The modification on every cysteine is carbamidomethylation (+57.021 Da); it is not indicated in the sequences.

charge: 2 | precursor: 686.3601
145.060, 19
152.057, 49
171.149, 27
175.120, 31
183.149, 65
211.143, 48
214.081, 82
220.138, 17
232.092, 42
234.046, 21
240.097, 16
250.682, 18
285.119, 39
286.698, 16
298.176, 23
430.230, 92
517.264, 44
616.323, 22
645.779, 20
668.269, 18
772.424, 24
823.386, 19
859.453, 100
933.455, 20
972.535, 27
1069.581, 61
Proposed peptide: SGSAPISGVVSPGEK
Certainty: 99%
Other possibilities: none close
Modifications: none; Chemical formula: C58H98N16O22; Species: Cupriavidus metallidurans; Neutral mass: 1370.706 Da
Peak annotations: 145.06 -> b(2), 183.15 -> int. PI-28, 211.14 -> int. PI, 214.08 -> b(3)-18, 232.09 -> b(3), 285.12 -> b(4)-18, 298.18 -> int. PIS, 430.23 -> y(4), 517.26 -> y(5), 616.32 -> y(6), 772.42 -> y(8), 859.45 -> y(9), 972.54 -> y(10), 1069.58 -> y(11)

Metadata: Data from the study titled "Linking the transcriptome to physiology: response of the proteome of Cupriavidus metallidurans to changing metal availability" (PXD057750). Sample source (organism): Cupriavidus metallidurans CH34. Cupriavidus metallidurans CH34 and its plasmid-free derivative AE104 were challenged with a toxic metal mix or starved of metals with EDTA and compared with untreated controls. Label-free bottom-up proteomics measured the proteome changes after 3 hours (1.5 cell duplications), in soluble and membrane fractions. Sample details: medium: Tris-buffered mineral salt medium with sodium gluconate. The enzyme used for digestion was trypsin. These are HCD spectra acquired on Orbitrap Exploris 480.